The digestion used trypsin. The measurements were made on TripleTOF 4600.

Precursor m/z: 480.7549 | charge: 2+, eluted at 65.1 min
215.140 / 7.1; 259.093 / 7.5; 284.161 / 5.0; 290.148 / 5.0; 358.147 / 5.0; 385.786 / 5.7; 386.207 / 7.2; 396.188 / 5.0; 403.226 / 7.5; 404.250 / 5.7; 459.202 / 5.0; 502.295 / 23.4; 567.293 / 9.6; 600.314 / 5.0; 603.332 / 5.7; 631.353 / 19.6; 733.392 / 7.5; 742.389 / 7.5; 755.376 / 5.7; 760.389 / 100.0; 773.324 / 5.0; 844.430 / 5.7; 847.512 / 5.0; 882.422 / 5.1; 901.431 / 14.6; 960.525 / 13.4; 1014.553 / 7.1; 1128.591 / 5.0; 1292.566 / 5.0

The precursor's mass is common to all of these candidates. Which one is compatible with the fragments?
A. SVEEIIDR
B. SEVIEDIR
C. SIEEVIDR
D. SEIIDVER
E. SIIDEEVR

C. How many b and y ions does each candidate match? 2 for A, 1 for B, 6 for C, 2 for D and 2 for E.

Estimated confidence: 99%
Marked peaks: 290.15: y2 +DR; 403.23: y3 +I; 502.30: y4 +V; 631.35: y5 +E; 760.39: y6 +E; 459.20: b4; 386.21: y3-NH3; 259.09: EE internal